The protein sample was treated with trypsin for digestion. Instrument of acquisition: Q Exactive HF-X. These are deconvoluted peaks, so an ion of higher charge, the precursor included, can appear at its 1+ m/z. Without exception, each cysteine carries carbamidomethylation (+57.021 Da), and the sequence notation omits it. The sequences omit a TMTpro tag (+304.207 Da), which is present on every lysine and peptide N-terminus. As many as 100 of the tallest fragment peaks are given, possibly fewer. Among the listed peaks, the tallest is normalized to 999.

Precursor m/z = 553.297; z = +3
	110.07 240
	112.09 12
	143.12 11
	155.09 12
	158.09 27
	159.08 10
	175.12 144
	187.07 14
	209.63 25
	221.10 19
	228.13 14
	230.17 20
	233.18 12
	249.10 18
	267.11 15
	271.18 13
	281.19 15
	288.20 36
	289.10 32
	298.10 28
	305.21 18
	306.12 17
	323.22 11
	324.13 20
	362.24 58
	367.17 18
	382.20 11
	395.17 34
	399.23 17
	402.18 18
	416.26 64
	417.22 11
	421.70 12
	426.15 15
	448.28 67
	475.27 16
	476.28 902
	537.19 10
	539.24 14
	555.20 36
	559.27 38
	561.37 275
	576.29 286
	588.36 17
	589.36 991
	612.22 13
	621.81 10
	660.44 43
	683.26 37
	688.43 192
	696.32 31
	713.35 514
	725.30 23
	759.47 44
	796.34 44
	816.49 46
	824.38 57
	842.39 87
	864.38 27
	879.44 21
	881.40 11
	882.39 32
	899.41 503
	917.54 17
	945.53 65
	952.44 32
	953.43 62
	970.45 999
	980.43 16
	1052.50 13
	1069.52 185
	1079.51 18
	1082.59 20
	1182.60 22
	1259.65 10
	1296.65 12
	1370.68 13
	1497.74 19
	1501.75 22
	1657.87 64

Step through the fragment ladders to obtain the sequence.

The uncharged mass of the precursor at m/z 553.297 (3+) is 1656.869 Da.

Series: y; read from: C-terminus; start: water plus a proton (19.018):
y1 175.12: +156.10 = R
y2 288.20: +113.08 = L/I
y3 416.26: +128.06 = Q
y4 576.29: +160.03 = C(+57.02)
y5 713.35: +137.06 = H
y6 842.39: +129.04 = E
y7 899.41: +57.02 = G
y8 970.45: +71.04 = A
y9 1069.52: +99.07 = V
y10 1182.60: +113.08 = L/I
y11 1296.65: +114.05 = N
From the final y ion to the full peptide (MH+): 361.23 = G with the terminal +304.21

b series, read from the N-terminus, beginning at a proton (1.007):
b1 362.24: +361.23 = G with the terminal +304.21
b2 476.28: +114.04 = N
b3 589.36: +113.08 = L/I
b4 688.43: +99.07 = V
b5 759.47: +71.04 = A
b6 816.49: +57.02 = G
b7 945.53: +129.04 = E
b8 1082.59: +137.06 = H
b10 1370.68: +288.09 = a mass that would fit C(+57.02) + Q
Remaining mass between the last b ion and MH+ - H2O: 269.19 = a mass that would fit L/I + R

The spectrum matches GNLVAGEHCQLR, whose calculated mass is 1656.869 Da. Caveat: nothing in these steps tells L from I.

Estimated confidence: near certain, 99%
Ions assigned: 110.07 is imm. H; 112.09 is imm. R-NH3; 158.09 is y1-NH3; 159.08 is int. GE-CO; 175.12 is y1; 187.07 is int. GE; 228.13 is int. NL; 249.10 is int. EH-H2O; 267.11 is int. EH; 271.18 is y2-NH3; 288.20 is y2; 289.10 is int. CQ; 298.10 is int. HC; 305.21 is tag ion; 306.12 is int. GEH-H2O; 324.13 is int. GEH; 362.24 is b1; 395.17 is int. AGEH; 399.23 is y3-NH3; 402.18 is int. CQL; 416.26 is y3; 421.70 is y6^2; 426.15 is int. HCQ; 448.28 is a2; 476.28 is b2; 539.24 is int. HCQL; 555.20 is int. EHCQ; 559.27 is y4-NH3; 561.37 is a3; 576.29 is y4; 589.36 is b3; 621.81 is b9^2; 660.44 is a4; 688.43 is b4; 696.32 is y5-NH3; 713.35 is y5; 759.47 is b5; 816.49 is b6; 824.38 is y6-H2O; 842.39 is y6; 881.40 is y7-H2O; 882.39 is y7-NH3; 899.41 is y7; 917.54 is a7; 945.53 is b7; 952.44 is y8-H2O; 953.43 is y8-NH3; 970.45 is y8; 1052.50 is y9-NH3; 1069.52 is y9; 1082.59 is b8; 1182.60 is y10; 1296.65 is y11; 1370.68 is b10; 1657.87 is p